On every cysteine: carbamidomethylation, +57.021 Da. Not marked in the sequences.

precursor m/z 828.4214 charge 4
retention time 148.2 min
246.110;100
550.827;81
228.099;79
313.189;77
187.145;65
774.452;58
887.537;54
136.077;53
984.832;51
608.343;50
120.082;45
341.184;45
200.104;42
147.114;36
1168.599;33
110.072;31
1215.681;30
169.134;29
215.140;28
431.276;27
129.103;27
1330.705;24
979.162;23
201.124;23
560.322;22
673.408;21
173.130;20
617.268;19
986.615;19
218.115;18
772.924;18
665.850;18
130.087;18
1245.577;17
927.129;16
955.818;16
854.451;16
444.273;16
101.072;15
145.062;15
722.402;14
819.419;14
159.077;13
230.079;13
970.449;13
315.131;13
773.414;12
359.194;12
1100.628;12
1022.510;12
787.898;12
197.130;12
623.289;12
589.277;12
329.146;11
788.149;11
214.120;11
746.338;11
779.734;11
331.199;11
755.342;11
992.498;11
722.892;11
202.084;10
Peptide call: SGTISSASFHPQQFQYTLDN[+0.9840]NVLTLEQRK
P(correct): 75%
Also possible: SGTISSASFHPQQFQYTLDNN[+0.9840]VLTLEQRK (20%)
Measured neutral mass: 3309.656 Da
What each peak is (first sequence): {"immonium Q": 101.072, "immonium H": 110.072, "immonium F": 120.082, "y_1-H2O": 129.103, "y_1-NH3": 130.087, "immonium Y": 136.077, "b_2": 145.062, "y_1": 147.114, "int. GT": 159.077, "int. IS-CO": 173.130, "int. TI-CO": 187.145, "int. TI-H2O": 197.130, "int. IS": 201.124, "int. N[+0.9840]N-CO": 202.084, "int. NV": 214.120, "int. TI": 215.140, "a_3": 218.115, "b_3-H2O": 228.099, "int. N[+0.9840]N": 230.079, "b_3": 246.110, "int. N[+0.9840]NV": 329.146, "a_4": 331.199, "b_4-H2O": 341.184, "b_4": 359.194, "y_3": 431.276, "y_7++": 444.273, "y_9++": 550.827, "y_4": 560.322, "y_10++": 608.343, "y_11++": 665.850, "y_5": 673.408, "y_12++": 722.402, "y_13++": 772.924, "y_6": 774.452, "y_14++": 854.451, "y_7": 887.537, "y_24+++": 955.818, "y_25+++": 984.832, "y_8": 986.615, "y_26+++": 1022.510, "y_19++": 1168.599, "y_10": 1215.681, "y_11": 1330.705}

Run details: This sample is of Homo sapiens origin. Sample conditions: method: Q Exactive, LC-MS/MS. Peptides were fragmented with HCD.